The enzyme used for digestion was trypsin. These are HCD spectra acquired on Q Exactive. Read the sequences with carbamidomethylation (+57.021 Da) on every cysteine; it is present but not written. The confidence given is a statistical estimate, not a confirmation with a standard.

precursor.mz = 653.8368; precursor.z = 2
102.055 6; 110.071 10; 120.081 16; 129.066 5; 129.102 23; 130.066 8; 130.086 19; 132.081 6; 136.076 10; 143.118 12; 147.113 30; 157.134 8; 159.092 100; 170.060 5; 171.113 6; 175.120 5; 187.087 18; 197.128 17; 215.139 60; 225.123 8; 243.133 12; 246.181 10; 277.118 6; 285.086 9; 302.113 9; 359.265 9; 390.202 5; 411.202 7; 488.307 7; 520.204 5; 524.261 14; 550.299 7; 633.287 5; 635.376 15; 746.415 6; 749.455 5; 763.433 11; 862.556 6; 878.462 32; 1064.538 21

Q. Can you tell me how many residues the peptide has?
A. 10 residues long.

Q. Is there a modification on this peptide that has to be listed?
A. No, nothing to report.

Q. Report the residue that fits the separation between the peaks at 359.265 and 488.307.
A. The spacing comes out at 129.042. That corresponds to glutamate (E), residue mass 129.043.

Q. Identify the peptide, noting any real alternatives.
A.
1) ELWDQFELVK	0.99

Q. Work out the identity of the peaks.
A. 159.09 [imm. W] | 215.14 [a2] | 878.46 [y7] | 147.11 [y1] | 129.10 [y1-H2O] | 1064.54 [y8] | 130.09 [y1-NH3] | 120.08 [imm. F] | 635.38 [y5] | 524.26 [y8-NH3++] | 243.13 [b2] | 763.43 [y6] | 246.18 [y2] | 359.27 [y3] | 302.11 [WD internal] | 225.12 [b2-H2O] | 488.31 [y4] | 411.20 [b3-H2O] | 746.42 [y6-NH3] | 102.06 [a1] | 277.12 [FE internal] | 520.20 [DQFE internal] | 390.20 [FEL internal]